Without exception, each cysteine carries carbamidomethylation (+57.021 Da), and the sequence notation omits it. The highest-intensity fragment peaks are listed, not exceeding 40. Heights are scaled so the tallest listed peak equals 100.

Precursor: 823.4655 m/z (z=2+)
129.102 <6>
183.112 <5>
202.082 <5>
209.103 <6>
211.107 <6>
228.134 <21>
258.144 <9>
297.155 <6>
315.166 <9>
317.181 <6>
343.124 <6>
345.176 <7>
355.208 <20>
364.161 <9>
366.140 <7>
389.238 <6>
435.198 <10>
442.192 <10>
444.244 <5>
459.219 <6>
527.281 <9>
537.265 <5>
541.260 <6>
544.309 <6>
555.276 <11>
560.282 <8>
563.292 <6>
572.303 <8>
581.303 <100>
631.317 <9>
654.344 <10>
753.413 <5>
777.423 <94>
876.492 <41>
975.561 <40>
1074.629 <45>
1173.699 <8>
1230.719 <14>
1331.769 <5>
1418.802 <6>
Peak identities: none made
Assignment: unassigned
Observed mass: 1644.916 Da

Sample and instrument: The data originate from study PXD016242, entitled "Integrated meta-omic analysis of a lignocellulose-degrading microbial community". Cells separated from substrate by centrifugation, bead-beating lysis, SDS-PAGE with each lane cut into 16 slices, in-gel trypsin digestion, C18 desalting; nanoLC-MS/MS on Q Exactive, 90 min gradient, data-dependent top-10, label-free quantification. Conditions of this sample: organism: SEM1b microbial consortium (Ruminiclostridium thermocellum, Coprothermobacter proteolyticus, Methanothermobacter thermautotrophicus and others); material: cells from culture; medium: spruce cellulose medium; time: 18 h. Proteins were proteolysed with trypsin. Fragment spectra were generated by HCD and measured on Q Exactive.